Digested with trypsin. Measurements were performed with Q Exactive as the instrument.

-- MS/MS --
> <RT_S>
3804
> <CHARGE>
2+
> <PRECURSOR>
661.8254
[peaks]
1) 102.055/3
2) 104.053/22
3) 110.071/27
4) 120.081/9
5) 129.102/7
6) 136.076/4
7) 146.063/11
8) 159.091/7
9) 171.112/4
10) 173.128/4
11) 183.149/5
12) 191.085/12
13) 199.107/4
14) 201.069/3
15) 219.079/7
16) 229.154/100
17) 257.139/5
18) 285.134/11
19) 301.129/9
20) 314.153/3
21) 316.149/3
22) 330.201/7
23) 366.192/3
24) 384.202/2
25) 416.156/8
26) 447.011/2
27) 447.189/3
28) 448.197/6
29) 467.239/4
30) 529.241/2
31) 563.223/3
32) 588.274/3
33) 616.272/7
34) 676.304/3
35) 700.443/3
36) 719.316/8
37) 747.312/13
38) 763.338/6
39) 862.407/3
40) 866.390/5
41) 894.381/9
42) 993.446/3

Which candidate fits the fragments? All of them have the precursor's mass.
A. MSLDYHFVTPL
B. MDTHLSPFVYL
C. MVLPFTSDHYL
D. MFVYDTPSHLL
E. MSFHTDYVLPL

Option: A; peptide: MSLDYHFVTPL. The b and y ions that match come to 7 for A, 0 for B, 0 for C, 0 for D and 2 for E.

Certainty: 99%
Interpreted peaks: y2 229.154, imm. H 110.071, imm. M 104.053, b6 747.312, a2 191.085, int. HF 285.134, int. YH 301.129, b7 894.381, imm. F 120.081, a6 719.316, int. DYH 416.156, y3 330.201, b2 219.079, int. YHF 448.197, int. HF-CO 257.139, a7 866.390, int. TP-CO 171.112, imm. Y 136.076, int. TP 199.107, int. DYHF 563.223, b3-H2O 314.153, int. SLD 316.149, b4 447.189, b2-H2O 201.069, b8 993.446, int. LDYH 529.241, int. HFV 384.202